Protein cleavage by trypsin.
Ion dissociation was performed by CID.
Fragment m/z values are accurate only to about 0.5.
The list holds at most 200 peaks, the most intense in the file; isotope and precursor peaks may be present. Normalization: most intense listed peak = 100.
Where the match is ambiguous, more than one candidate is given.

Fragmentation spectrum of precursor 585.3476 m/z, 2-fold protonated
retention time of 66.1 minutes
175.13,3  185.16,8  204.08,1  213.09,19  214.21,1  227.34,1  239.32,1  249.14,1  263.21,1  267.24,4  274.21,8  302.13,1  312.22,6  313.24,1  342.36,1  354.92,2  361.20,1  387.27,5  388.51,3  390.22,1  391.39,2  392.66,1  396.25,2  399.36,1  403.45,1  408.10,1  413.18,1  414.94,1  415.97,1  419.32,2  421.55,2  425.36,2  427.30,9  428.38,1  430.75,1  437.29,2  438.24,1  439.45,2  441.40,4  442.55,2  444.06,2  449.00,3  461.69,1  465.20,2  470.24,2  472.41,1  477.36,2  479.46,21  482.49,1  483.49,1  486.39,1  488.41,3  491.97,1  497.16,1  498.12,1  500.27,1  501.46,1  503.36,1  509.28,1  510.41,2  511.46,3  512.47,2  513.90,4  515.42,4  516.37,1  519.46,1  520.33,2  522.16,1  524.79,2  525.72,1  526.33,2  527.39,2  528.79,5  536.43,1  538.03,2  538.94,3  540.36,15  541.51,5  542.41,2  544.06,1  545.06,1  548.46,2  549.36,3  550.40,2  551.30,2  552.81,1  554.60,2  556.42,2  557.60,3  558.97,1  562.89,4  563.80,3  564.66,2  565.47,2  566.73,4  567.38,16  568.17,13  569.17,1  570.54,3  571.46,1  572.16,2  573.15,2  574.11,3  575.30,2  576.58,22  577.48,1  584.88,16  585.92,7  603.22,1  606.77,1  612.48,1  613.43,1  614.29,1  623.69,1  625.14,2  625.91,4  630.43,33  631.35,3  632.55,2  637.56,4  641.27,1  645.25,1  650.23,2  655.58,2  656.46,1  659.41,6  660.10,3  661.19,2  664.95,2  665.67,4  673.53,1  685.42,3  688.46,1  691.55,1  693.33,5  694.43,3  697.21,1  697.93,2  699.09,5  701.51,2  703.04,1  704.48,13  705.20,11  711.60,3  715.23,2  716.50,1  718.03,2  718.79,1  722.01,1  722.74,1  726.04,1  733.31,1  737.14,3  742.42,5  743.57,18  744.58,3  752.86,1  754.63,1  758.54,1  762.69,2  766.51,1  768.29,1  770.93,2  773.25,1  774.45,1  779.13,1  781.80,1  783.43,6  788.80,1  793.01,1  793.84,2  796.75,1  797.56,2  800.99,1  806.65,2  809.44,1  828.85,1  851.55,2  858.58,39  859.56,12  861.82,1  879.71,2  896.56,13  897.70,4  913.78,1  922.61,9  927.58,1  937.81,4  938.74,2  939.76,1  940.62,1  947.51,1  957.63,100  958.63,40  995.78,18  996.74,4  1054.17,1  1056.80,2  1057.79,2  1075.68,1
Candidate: IVVDIDQLVR (0.99)
PTMs: none | Calculated mass: 1168.6816 Da | Precursor error: -0.8 ppm | Matched intensity: 52% | Bond coverage: 8 of 9 | Protein: Type VII secretion effector, SACOL2603 family (SAMN02745229_00382, A0A1M5SSB3) | Protein's organism: Butyrivibrio fibrisolvens | Neutral mass: 1168.681 Da | Order not fixed by the main ion series: I1-V2
Assignments:
* 957.63 = y8
* 958.63 = y8 iso1
* 858.58 = y7
* 630.43 = y5
* 576.58 = p-H2O++
* 479.46 = y8++
* 213.09 = b2
* 743.57 = y6
* 995.78 = b9
* 540.36 = b5
* 896.56 = b8
* 859.56 = y7 iso1
* 427.30 = b4
* 185.16 = a2
* 274.21 = y2
* 312.22 = b3
* 783.43 = b7
* 541.51 = b5 iso1
* 387.27 = y3
* 515.42 = y4
* 996.74 = b9 iso1
* 897.70 = b8 iso1
* 631.35 = y5 iso1
* 175.13 = y1
* 744.58 = y6 iso1
* 516.37 = y4 iso1
* 428.38 = b4 iso1